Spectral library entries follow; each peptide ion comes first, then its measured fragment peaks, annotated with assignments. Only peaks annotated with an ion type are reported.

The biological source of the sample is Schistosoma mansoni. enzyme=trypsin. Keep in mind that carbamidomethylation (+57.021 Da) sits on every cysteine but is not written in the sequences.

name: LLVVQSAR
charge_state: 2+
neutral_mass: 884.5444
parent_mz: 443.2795
mz: [72.082,84.045,86.097,101.071,112.087,158.093,171.149,175.119,185.165,199.144,199.180,213.160,227.175,228.134,246.156,316.163,326.244,327.204,333.188,461.246,543.292,560.315,641.376,642.358,659.384,772.468]
intensity: [26.73,2.04,100.00,3.52,1.19,2.58,8.23,11.06,5.58,3.50,59.08,3.40,36.23,2.33,1.04,2.94,4.85,1.06,6.23,27.69,1.22,59.13,1.55,1.68,92.33,11.00]
label: ["imm V","imm Q-NH3","imm L/I","imm Q","imm R-NH3","y1-NH3","int. VV-CO","y1","int. LV-CO","int. VV","a2","int. LV","b2","int. VQ","y2","y3-NH3","b3","int. VVQ","y3","y4","y5-NH3","y5","y6-H2O","y6-NH3","y6","y7"]
Reliability: 0.99